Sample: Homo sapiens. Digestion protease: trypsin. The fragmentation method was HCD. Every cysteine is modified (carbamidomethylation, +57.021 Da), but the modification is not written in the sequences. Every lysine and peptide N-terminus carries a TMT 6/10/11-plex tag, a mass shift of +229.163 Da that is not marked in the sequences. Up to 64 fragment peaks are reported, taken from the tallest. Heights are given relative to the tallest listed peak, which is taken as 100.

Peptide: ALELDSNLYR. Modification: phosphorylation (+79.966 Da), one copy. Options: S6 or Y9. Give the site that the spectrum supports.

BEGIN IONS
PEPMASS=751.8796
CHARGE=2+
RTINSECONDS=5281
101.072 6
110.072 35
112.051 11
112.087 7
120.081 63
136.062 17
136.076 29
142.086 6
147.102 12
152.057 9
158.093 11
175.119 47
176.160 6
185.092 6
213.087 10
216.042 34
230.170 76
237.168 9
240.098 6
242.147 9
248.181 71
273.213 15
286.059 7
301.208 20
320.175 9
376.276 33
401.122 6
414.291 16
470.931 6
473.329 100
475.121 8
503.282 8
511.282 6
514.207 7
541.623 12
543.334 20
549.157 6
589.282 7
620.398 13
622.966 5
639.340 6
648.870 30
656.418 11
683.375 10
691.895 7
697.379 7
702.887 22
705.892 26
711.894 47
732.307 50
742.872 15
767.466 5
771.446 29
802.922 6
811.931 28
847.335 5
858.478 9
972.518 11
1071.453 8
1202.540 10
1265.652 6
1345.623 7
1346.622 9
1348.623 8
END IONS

The assignment to Y9 agrees with b6 at 858.478 and b7 at 972.518, while the assignment to S6 does not. Localized to Y9: ALELDSNLY[+79.9663]R.

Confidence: 0.99
Peaks accounted for: 175.119: y1; 732.307: y5; 847.335: y6; 1202.540: y9; 301.208: b1; 414.291: b2; 543.334: b3; 656.418: b4; 771.446: b5; 858.478: b6; 972.518: b7; 158.093: y1-NH3; 401.122: y2-NH3; 514.207: y3-NH3; 1071.453: y8-H2O; 273.213: a1; 702.887: parent-H3PO4^2+; 742.872: parent-H2O^2+; 112.087: immonium R-NH3; 136.076: immonium Y; 216.042: immonium Y(ph); 230.170: whole tag